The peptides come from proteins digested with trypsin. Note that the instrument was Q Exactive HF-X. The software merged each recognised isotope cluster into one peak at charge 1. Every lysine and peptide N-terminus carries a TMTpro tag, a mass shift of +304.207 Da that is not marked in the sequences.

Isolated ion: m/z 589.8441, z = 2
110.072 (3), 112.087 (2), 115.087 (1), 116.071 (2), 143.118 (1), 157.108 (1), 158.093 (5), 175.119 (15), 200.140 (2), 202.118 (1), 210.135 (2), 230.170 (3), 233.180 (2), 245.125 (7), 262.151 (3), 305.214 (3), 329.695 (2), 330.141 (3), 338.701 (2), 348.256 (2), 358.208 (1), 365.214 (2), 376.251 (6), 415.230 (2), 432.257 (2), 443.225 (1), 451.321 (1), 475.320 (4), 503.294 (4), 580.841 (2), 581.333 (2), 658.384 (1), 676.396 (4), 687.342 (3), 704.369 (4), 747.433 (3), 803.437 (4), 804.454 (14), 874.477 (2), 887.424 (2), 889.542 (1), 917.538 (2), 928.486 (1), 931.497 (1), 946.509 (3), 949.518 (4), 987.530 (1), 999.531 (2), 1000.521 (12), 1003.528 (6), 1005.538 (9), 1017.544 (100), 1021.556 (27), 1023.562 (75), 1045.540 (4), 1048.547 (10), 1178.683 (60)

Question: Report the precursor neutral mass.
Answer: M = (m/z − 1.00728) × 2 = 1177.674 Da.

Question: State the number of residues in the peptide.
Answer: Number of residues: 9.

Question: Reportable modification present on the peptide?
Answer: Nope.

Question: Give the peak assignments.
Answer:
  112.087 imm. R-NH3
  157.108 y1-H2O
  158.093 y1-NH3
  175.119 y1
  245.125 y2-NH3
  262.151 y2
  305.214 whole tag
  330.141 NSAG internal
  348.256 a1
  358.208 y3-NH3
  376.251 b1
  415.230 y4-NH3
  432.257 y4
  475.320 b2
  503.294 y5
  580.841 precursor-H2O++
  581.333 precursor-NH3++
  658.384 b4-H2O
  676.396 b4
  687.342 y7-NH3
  704.369 y7
  747.433 b5
  803.437 y8
  804.454 b6
  889.542 a7
  917.538 b7
  1178.683 precursor

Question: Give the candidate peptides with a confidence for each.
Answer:
- AVNSAGISR	99%

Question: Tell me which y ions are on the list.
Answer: y1, y2, y4, y5, y7 and y8.

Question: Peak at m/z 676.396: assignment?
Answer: m/z 676.396 represents b4, namely the first 4 residues (AVNS), charge 1+.

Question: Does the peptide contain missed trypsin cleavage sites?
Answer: Zero.